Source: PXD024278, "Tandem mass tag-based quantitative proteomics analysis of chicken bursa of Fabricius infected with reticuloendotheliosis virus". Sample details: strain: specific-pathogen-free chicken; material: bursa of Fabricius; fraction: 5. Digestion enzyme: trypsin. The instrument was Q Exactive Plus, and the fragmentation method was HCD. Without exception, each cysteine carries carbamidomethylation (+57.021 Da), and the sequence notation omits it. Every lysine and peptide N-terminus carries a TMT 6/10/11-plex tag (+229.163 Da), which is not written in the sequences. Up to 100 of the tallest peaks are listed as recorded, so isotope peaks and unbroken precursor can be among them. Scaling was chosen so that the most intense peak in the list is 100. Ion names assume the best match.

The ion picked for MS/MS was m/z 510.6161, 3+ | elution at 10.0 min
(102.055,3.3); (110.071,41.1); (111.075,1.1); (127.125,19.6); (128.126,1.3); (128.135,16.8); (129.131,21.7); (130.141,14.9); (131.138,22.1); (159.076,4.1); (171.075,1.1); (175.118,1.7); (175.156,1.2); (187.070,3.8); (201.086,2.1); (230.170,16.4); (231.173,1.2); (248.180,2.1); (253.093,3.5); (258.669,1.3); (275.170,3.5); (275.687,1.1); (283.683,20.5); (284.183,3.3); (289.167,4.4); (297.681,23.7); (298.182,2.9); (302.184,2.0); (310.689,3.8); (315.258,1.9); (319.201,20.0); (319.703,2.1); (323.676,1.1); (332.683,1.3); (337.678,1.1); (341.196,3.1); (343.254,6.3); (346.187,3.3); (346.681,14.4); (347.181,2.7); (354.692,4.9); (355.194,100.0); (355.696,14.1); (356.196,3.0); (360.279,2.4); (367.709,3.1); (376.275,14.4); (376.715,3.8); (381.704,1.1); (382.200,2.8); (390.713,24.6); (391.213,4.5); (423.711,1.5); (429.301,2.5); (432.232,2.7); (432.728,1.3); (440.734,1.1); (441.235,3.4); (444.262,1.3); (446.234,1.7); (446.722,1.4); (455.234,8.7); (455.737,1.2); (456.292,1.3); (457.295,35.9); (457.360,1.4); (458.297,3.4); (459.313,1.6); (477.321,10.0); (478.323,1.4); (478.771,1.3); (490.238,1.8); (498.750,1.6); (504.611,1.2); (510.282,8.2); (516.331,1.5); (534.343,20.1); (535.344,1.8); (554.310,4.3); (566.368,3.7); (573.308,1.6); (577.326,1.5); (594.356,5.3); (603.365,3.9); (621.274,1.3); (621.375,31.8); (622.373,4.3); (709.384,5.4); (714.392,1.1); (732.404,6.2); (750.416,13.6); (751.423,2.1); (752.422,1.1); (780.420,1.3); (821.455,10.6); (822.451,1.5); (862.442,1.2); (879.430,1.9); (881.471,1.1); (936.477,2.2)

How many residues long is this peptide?
A total of 10 residues.

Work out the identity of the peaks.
{"376.275": "y1", "477.321": "y2", "534.343": "y3", "621.375": "y4", "750.416": "y5", "821.455": "y6", "936.477": "y7", "343.254": "b1", "457.295": "b2", "594.356": "b3", "297.681": "b3++", "709.384": "b4", "355.194": "b4++", "780.420": "b5", "390.713": "b5++", "455.234": "b6++", "498.750": "b7++", "459.313": "y2-H2O", "516.331": "y3-H2O", "258.669": "y3-H2O++", "603.365": "y4-H2O", "302.184": "y4-H2O++", "732.404": "y5-H2O", "577.326": "b3-NH3", "289.167": "b3-NH3++", "346.187": "b4-H2O++", "346.681": "b4-NH3++", "381.704": "b5-H2O++", "382.200": "b5-NH3++", "446.722": "b6-NH3++", "490.238": "b7-NH3++", "315.258": "a1", "429.301": "a2", "752.422": "a5", "504.611": "precursor-H2O+++", "159.076": "int. GT", "187.070": "int. DA", "201.086": "int. AE", "253.093": "int. HD", "102.055": "Imm-E", "110.071": "Imm-H", "230.170": "intact tag", "127.125": "tag reporter", "128.126": "tag reporter", "128.135": "tag reporter", "129.131": "tag reporter", "130.141": "tag reporter", "131.138": "tag reporter", "111.075": "Imm-H iso1", "231.173": "intact tag iso1", "298.182": "b3++ iso1", "347.181": "b4-NH3++ iso1", "355.696": "b4++ iso1", "356.196": "b4++ iso2", "391.213": "b5++ iso1", "455.737": "b6++ iso1", "458.297": "b2 iso1", "478.323": "y2 iso1", "535.344": "y3 iso1", "622.373": "y4 iso1", "751.423": "y5 iso1", "822.451": "y6 iso1"}

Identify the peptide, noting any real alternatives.
#1 LNHDAESGTK | 99%

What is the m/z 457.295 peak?
m/z 457.295 is b2: the first 2 residues (LN), charge 1+.

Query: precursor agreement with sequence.
Calculation gives m/z 510.6156, hence an error of +0.9 ppm.

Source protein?
Cleavage/polyadenylation specificity factor A subunit C-terminal domain-containing protein (LOC121112980, A0A8V0Y4A9), residues 43 to 52.

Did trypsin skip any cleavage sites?
None were missed.